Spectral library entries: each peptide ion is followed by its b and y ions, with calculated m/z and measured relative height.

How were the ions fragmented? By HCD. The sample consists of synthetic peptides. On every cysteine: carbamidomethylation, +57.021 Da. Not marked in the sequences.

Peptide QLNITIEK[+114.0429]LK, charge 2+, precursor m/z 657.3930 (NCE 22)
mz: 147.113, int: 7 [y1]
mz: 242.150, int: 33 [b2]
mz: 260.197, int: 6 [y2]
mz: 356.193, int: 13 [b3]
mz: 469.277, int: 16 [b4]
mz: 479.800, int: 3 [y7^2+]
mz: 502.335, int: 9 [y3]
mz: 536.822, int: 9 [y8^2+]
mz: 570.325, int: 5 [b5]
mz: 593.364, int: 5 [y9^2+]
mz: 631.377, int: 34 [y4]
mz: 683.409, int: 3 [b6]
mz: 744.461, int: 27 [y5]
mz: 812.451, int: 2 [b7]
mz: 845.509, int: 100 [y6]
mz: 958.593, int: 20 [y7]
mz: 1054.589, int: 3 [b8]
mz: 1072.636, int: 53 [y8]
mz: 1167.673, int: 5 [b9]
mz: 1185.720, int: 4 [y9]

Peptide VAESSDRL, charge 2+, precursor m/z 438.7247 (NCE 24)
mz: 132.102, int: 2 [y1]
mz: 171.113, int: 83 [b2]
mz: 288.203, int: 4 [y2]
mz: 300.155, int: 14 [b3]
mz: 353.672, int: 6 [y6^2+]
mz: 373.177, int: 1 [b7^2+]
mz: 387.187, int: 3 [b4]
mz: 389.190, int: 6 [y7^2+]
mz: 403.230, int: 5 [y3]
mz: 490.262, int: 15 [y4]
mz: 577.294, int: 51 [y5]
mz: 706.337, int: 100 [y6]
mz: 777.374, int: 48 [y7]

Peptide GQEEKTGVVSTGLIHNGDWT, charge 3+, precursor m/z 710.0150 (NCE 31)
mz: 120.066, int: 89 [y1]
mz: 186.087, int: 55 [b2]
mz: 306.145, int: 27 [y2]
mz: 315.130, int: 17 [b3]
mz: 365.672, int: 3 [b7^2+]
mz: 415.206, int: 8 [b8^2+]
mz: 444.173, int: 15 [b4]
mz: 464.740, int: 6 [b9^2+]
mz: 508.256, int: 6 [b10^2+]
mz: 557.270, int: 4 [y10^2+]
mz: 572.267, int: 10 [b5]
mz: 587.291, int: 3 [b12^2+]
mz: 650.320, int: 9 [y12^2+]
mz: 673.315, int: 15 [b6]
mz: 729.295, int: 33 [y6]
mz: 730.337, int: 28 [b7]
mz: 768.904, int: 7 [b15^2+]
mz: 825.926, int: 10 [b16^2+]
mz: 829.405, int: 86 [b8]
mz: 842.379, int: 26 [y7]
mz: 854.437, int: 5 [b17^2+]
mz: 907.458, int: 4 [y17^2+]
mz: 911.950, int: 100 [b18^2+]
mz: 928.473, int: 31 [b9]
mz: 955.463, int: 10 [y8]
mz: 971.979, int: 6 [y18^2+]
mz: 1004.990, int: 21 [b19^2+]
mz: 1012.485, int: 38 [y9]
mz: 1015.505, int: 11 [b10]
mz: 1113.532, int: 14 [y10]
mz: 1173.575, int: 7 [b12]
mz: 1200.564, int: 28 [y11]
mz: 1286.659, int: 5 [b13]
mz: 1299.633, int: 5 [y12]
mz: 1399.743, int: 6 [b14]

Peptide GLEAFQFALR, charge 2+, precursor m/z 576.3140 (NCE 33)
mz: 171.113, int: 80 [b2]
mz: 175.119, int: 23 [y1]
mz: 288.203, int: 15 [y2]
mz: 300.155, int: 39 [b3]
mz: 317.687, int: 2 [y5^2+]
mz: 359.240, int: 27 [y3]
mz: 371.193, int: 13 [b4]
mz: 391.221, int: 5 [y6^2+]
mz: 491.261, int: 2 [y8^2+]
mz: 506.309, int: 62 [y4]
mz: 518.261, int: 3 [b5]
mz: 634.367, int: 69 [y5]
mz: 781.436, int: 100 [y6]
mz: 852.473, int: 99 [y7]
mz: 981.515, int: 65 [y8]

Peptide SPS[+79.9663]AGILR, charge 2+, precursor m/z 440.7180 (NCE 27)
mz: 175.119, int: 13 [y1]
mz: 185.092, int: 43 [b2]
mz: 288.203, int: 11 [y2]
mz: 352.090, int: 3 [b3]
mz: 397.202, int: 100 [y7^2+]
mz: 401.287, int: 9 [y3]
mz: 423.128, int: 1 [b4]
mz: 458.309, int: 41 [y4]
mz: 480.149, int: 2 [b5]
mz: 529.346, int: 30 [y5]
mz: 593.233, int: 2 [b6]
mz: 696.344, int: 20 [y6]
mz: 706.317, int: 1 [b7]

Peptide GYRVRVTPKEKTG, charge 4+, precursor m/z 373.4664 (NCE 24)
mz: 353.214, int: 8 [b9^3+]
mz: 416.743, int: 100 [b7^2+]
mz: 434.225, int: 33 [y4]
mz: 438.926, int: 33 [b11^3+]
mz: 529.317, int: 17 [b9^2+]

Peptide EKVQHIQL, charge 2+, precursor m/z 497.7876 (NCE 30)
mz: 132.102, int: 34 [y1]
mz: 258.145, int: 18 [b2]
mz: 260.160, int: 100 [y2]
mz: 357.213, int: 40 [b3]
mz: 373.245, int: 15 [y3]
mz: 432.240, int: 89 [b7^2+]
mz: 433.266, int: 43 [y7^2+]
mz: 485.272, int: 8 [b4]
mz: 510.303, int: 77 [y4]
mz: 622.331, int: 58 [b5]
mz: 638.362, int: 43 [y5]
mz: 735.415, int: 82 [b6]
mz: 737.430, int: 100 [y6]
mz: 863.473, int: 18 [b7]

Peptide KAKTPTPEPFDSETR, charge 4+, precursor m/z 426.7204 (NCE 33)
mz: 175.119, int: 57 [y1]
mz: 200.139, int: 5 [b2]
mz: 246.624, int: 6 [y4^2+]
mz: 276.167, int: 100 [y2]
mz: 314.195, int: 4 [b6^2+]
mz: 328.234, int: 4 [b3]
mz: 362.721, int: 23 [b7^2+]
mz: 405.209, int: 34 [y3]
mz: 426.198, int: 29 [y7^2+]
mz: 427.243, int: 100 [b8^2+]
mz: 429.282, int: 4 [b4]
mz: 475.769, int: 43 [b9^2+]
mz: 492.241, int: 92 [y4]
mz: 526.335, int: 4 [b5]
mz: 549.303, int: 5 [b10^2+]
mz: 606.817, int: 4 [b11^2+]
mz: 607.268, int: 87 [y5]
mz: 627.382, int: 19 [b6]
mz: 724.435, int: 5 [b7]
mz: 754.337, int: 21 [y6]
mz: 853.478, int: 7 [b8]